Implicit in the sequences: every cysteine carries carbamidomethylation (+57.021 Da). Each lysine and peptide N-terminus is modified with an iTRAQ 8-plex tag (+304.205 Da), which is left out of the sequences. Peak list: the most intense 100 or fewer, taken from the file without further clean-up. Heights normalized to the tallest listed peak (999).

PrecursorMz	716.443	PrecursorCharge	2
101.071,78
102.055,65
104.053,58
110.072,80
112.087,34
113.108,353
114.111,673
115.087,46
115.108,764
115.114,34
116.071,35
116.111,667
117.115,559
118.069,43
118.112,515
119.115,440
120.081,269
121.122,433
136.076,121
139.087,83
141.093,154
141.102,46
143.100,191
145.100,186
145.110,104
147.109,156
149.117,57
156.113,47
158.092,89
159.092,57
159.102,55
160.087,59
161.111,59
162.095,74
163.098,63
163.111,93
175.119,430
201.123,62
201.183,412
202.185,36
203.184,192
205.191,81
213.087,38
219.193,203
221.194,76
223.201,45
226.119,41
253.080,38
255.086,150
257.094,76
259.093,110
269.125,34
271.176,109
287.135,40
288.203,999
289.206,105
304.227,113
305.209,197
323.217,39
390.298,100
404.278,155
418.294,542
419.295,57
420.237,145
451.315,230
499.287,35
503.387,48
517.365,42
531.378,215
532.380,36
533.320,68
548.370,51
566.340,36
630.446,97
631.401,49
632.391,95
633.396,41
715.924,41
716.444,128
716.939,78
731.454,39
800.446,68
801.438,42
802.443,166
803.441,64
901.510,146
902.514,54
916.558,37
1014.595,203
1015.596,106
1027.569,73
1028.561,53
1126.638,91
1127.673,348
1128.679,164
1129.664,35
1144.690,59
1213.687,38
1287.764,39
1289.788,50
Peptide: LLVGTQIDLR
Reliability: firm
Modified residues: only the fixed ones; Formula: C57[13C]7H114N17[15N]O18; Calculated mass: 1430.8764 Da; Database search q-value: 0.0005; Observed mass: 1430.871 Da; Stretches of unproven order: G4-D8
Ion assignments: [(288.203, "y2"), (115.108, "tag reporter"), (114.111, "tag reporter"), (116.111, "tag reporter"), (117.115, "tag reporter"), (418.294, "b1"), (118.112, "tag reporter"), (119.115, "tag reporter"), (121.122, "tag reporter"), (175.119, "y1"), (113.108, "tag reporter"), (1127.673, "b8-NH3"), (531.378, "b2"), (1014.595, "y9"), (802.443, "y7"), (1128.679, "b8-NH3 isotope"), (901.510, "y8"), (716.444, "prec++"), (271.176, "y2-NH3"), (1015.596, "y9 isotope"), (289.206, "y2 isotope"), (390.298, "a1"), (630.446, "b3"), (158.092, "y1-NH3"), (101.071, "immonium Q"), (803.441, "y7 isotope"), (1144.690, "b8"), (419.295, "b1 isotope"), (902.514, "y8 isotope"), (503.387, "a2"), (287.135, "int. GTQ"), (532.380, "b2 isotope"), (499.287, "y4-NH3"), (269.125, "int. GTQ-H2O"), (115.114, "tag reporter"), (112.087, "immonium R-NH3")]

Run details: The sample material stems from Homo sapiens. Experimental condition: material: uterosacral ligament connective tissue. The protein sample was treated with trypsin for digestion. The experiment used Q Exactive as its mass spectrometer.